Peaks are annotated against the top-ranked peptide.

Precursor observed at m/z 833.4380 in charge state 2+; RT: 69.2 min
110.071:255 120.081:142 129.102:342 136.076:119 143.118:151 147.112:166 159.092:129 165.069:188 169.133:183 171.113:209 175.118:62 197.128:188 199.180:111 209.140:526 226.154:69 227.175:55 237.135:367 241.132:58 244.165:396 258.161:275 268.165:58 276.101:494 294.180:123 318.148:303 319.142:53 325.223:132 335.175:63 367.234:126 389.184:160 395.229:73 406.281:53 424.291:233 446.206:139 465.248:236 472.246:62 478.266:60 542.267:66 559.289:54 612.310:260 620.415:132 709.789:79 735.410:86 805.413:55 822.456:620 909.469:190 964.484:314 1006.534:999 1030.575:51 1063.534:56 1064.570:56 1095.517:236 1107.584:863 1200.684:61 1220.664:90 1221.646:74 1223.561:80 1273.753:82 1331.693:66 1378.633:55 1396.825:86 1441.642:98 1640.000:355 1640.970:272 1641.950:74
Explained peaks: [(147.112, "y1 +K"), (294.180, "y2 +F"), (465.248, "y4 +GN"), (612.310, "y5 +F"), (822.456, "y7 +PL"), (1006.534, "y9 +PS"), (1107.584, "y10 +T"), (1220.664, "y11 +I"), (171.113, "b2 +GI"), (318.148, "b3 +M(+15.99)"), (446.206, "b4 +Q"), (559.289, "b5 +I"), (129.102, "y1-H2O"), (1331.693, "y12-NH3"), (542.267, "b5-NH3"), (143.118, "a2"), (319.142, "FGN internal"), (389.184, "IM(+15.99)Q internal"), (395.229, "PSPL internal"), (120.081, "imm F")]
Candidate sequences:
- GIM(+15.99)QITPSPLFGNFK (99%)
Chemical formula: C77H120N18O21S | Monoisotopic mass: 1664.8596 Da | Precursor error: +1.1 ppm | Intensity explained: 43% | Backbone bonds with an ion: 10 of 14 | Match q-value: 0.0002 | Taxon: Apis mellifera | Precursor neutral mass: 1664.861 Da | Residues the ladder does not order: G1-I2, P7-S8, P9-L10, G12-N13

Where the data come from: The biological material was derived from Apis mellifera. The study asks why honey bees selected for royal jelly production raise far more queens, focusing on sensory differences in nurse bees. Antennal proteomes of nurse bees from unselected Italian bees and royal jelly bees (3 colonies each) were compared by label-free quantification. Digestion enzyme: trypsin. MS/MS acquired on Q Exactive.